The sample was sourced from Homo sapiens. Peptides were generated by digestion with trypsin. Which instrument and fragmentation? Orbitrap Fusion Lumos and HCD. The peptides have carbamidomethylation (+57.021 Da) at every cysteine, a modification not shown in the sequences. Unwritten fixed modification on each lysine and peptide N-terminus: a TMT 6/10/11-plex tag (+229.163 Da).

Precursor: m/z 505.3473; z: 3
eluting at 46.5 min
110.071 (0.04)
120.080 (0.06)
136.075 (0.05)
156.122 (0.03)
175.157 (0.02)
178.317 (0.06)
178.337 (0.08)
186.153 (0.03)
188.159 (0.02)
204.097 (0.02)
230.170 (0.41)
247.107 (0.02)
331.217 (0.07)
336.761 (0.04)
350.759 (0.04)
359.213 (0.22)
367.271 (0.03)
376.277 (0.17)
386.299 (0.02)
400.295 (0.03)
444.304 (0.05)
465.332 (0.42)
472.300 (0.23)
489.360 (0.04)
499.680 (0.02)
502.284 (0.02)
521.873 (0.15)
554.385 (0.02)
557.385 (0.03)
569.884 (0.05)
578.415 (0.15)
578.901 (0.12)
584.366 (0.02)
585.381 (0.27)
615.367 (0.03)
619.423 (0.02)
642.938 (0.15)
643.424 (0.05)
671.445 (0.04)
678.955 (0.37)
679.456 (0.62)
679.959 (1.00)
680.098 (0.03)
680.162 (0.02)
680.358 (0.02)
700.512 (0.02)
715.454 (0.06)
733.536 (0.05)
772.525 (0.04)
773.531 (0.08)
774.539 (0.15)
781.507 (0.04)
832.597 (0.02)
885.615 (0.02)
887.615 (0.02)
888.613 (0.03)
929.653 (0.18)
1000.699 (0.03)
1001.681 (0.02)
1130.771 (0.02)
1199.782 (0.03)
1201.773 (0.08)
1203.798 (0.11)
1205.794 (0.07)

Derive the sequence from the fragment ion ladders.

The precursor ion at m/z 505.3473 carries charge 3+, so its neutral mass is 1513.020 Da.

y-ion ladder, read starting at the C-terminus, from H2O plus a proton (19.018):
y1 376.277: +357.259 = K(+229.16)
y2 733.536: +357.259 = K(+229.16)
y3 832.597: +99.061 = V
y4 929.653: +97.056 = P
From: last y ion; to: whole peptide (MH+); difference: 584.37 = unidentified residues

Series: b; read from: N-terminus; start: a proton (1.007):
b1 359.213: +358.206 = E with the terminal +229.16
b2 472.300: +113.087 = L/I
b3 585.381: +113.081 = L/I
b5 781.507: +196.126 = perhaps P + V (order unknown)
The last b ion falls 714.51 short of MH+ minus water, which corresponds to a gap consistent with K(+229.16) + K(+229.16)

The peptide ELLPVKK is the match, with a theoretical mass of 1513.021 Da. The ladders do not distinguish L from I.

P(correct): 0.99
Fragment ions: y1 = 376.277; y2 = 733.536; y2++ = 367.271; y3 = 832.597; y4 = 929.653; y4++ = 465.332; y5++ = 521.873; y6++ = 578.415; b1 = 359.213; b2 = 472.300; b3 = 585.381; b5 = 781.507; b6++ = 569.884; a1 = 331.217; a2 = 444.304; a3 = 557.385; internal PVK = 554.385; cleaved tag = 230.170